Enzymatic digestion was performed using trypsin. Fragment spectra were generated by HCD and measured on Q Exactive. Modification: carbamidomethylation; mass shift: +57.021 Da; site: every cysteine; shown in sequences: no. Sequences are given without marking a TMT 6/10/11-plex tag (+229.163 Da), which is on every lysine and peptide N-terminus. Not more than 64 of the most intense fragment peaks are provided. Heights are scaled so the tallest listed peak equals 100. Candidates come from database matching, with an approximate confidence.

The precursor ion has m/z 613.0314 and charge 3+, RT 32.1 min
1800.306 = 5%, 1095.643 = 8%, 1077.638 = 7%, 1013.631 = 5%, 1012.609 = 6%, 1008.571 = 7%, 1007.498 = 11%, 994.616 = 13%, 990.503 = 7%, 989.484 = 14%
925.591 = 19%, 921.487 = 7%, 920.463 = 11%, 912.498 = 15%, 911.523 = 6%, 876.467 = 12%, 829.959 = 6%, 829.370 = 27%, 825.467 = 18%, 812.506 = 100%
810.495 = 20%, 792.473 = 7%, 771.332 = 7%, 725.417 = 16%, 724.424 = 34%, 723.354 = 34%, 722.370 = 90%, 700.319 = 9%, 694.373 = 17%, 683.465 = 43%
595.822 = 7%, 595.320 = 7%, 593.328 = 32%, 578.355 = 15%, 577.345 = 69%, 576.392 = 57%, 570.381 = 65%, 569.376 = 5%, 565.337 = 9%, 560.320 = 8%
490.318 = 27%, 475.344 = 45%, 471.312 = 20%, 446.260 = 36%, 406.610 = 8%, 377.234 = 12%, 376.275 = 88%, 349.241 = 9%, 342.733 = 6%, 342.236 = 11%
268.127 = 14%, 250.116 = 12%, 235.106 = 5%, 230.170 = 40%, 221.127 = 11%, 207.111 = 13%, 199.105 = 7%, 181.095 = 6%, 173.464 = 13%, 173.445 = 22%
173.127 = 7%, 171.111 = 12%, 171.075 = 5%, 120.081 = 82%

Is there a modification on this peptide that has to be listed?
No modification to report.

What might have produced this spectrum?
IQVIELSTFSNK
Estimated probability: 99%
Other contenders: none close

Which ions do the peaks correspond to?
376.275 → y(1)+
490.318 → y(2)+
577.345 → y(3)+
724.424 → y(4)+
825.467 → y(5)+
912.498 → y(6)+
471.312 → b(2)+
570.381 → b(3)+
683.465 → b(4)+
812.506 → b(5)+
925.591 → b(6)+
560.320 → y(3)-NH3+
994.616 → b(7)-H2O+
207.111 → FS-CO internal
235.106 → FS internal
120.081 → F immonium
230.170 → intact tag

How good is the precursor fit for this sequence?
Error -2.1 ppm vs. calculated m/z 613.0327.

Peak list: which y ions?
y1, y2, y3, y4, y5 and y6.